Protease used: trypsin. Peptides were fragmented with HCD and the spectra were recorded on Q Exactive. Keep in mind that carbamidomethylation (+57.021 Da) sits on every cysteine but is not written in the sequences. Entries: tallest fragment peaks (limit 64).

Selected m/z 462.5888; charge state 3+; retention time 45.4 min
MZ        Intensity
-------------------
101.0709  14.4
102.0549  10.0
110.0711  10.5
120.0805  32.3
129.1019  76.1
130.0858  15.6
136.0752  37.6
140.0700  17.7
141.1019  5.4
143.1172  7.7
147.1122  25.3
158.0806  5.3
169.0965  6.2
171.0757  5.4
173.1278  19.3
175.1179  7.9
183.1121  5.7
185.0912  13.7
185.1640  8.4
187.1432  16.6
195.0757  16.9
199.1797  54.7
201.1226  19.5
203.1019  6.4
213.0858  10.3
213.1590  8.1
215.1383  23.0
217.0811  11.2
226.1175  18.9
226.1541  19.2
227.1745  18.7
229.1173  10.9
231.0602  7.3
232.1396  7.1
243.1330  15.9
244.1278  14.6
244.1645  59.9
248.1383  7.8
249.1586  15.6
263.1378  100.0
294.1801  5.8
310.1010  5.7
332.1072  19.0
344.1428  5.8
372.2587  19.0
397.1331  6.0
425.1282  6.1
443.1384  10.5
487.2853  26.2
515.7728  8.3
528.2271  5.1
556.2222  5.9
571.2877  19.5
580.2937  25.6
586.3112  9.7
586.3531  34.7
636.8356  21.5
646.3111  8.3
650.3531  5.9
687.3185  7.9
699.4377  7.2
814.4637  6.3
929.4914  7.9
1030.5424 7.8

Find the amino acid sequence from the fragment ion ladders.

A neutral mass of 1384.745 Da follows from the precursor at m/z 462.5888 with charge 3+.

The y ions, taken from the C-terminus, build up from water plus a proton (19.018):
y1 147.1122: +128.0944 = K
y2 244.1645: +97.0523 = P
y3 372.2587: +128.0942 = K
y4 487.2853: +115.0266 = D
y5 586.3531: +99.0678 = V
y6 699.4377: +113.0846 = L/I
y7 814.4637: +115.0260 = D
y8 929.4914: +115.0277 = D
y9 1030.5424: +101.0510 = T
The gap from the last y ion to the whole peptide (MH+) is 355.21, which corresponds to an unassigned stretch

b ladder from the N-terminus, baseline proton = 1.007:
b2 227.1745: +226.1672 = maybe L/I + L/I
b? 687.3185: +460.1440 = an unassigned stretch

Across the two ladders, b 227.1745 to the complement of y 1030.5424: 129.04 = E

These steps get as far as {226.1672}ETDDLVDKPK, leaving the gaps open. L is written for L/I.

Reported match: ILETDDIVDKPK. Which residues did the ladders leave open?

The gap of 226.1672 is IL, calculated 226.168.
Total: 1384.745 Da calculated, 1384.745 Da from the precursor.

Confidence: very strong, 99%
Fragment annotation: imm(E) = 102.05; y1-H2O = 129.10; y1-NH3 = 130.09; y1 = 147.11; a2 = 199.18; y2-H2O = 226.15; b2 = 227.17; y2 = 244.16; internal-TDD = 332.11; internal-DDI = 344.14; y3 = 372.26; y4 = 487.29; y9²⁺ = 515.77; y10-H2O²⁺ = 571.29; y10²⁺ = 580.29; y5 = 586.35; y11²⁺ = 636.84; b6 = 687.32; y6 = 699.44; y7 = 814.46; y8 = 929.49; y9 = 1030.54